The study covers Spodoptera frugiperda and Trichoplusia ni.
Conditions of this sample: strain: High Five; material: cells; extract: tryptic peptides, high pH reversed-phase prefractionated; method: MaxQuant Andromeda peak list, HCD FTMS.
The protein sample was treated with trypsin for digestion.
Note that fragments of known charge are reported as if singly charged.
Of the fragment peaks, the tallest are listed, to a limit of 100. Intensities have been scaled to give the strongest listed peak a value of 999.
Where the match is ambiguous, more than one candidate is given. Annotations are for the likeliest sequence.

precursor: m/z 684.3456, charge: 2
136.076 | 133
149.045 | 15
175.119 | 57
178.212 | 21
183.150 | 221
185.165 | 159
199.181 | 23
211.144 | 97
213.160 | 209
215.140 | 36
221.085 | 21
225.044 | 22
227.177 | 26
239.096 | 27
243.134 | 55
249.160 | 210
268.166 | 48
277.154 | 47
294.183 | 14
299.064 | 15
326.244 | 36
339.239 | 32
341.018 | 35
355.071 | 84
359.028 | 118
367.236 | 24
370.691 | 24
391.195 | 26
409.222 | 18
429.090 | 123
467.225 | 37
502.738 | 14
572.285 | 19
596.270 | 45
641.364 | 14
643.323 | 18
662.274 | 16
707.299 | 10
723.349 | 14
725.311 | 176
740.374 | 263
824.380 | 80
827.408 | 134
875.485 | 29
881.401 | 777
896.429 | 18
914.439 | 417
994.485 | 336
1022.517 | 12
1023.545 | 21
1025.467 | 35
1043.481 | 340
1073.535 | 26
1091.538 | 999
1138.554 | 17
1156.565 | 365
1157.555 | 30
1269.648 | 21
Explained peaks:
ion	m/z
y1	175.119
y3	467.225
y4	596.270
y5	725.311
y6	824.380
y7	881.401
y8	994.485
y9	1091.538
b2	277.154
y5-H2O	707.299
y9-H2O	1073.535
a2	249.160
internal LP-CO	183.150
internal LP	211.144
internal PLG	268.166
internal PLGV	367.236
imm Y	136.076
Candidate peptides:
1. YLPLGVEEYER (confidence 99%)
Formula: C63H94N14O20
Calculated monoisotopic mass: 1366.6769 Da
Explained intensity: 53%
Bonds covered: 8 of 10
Protein's organism: Trichoplusia ni
Residues the ladder does not order: Y1-L2, Y9-E10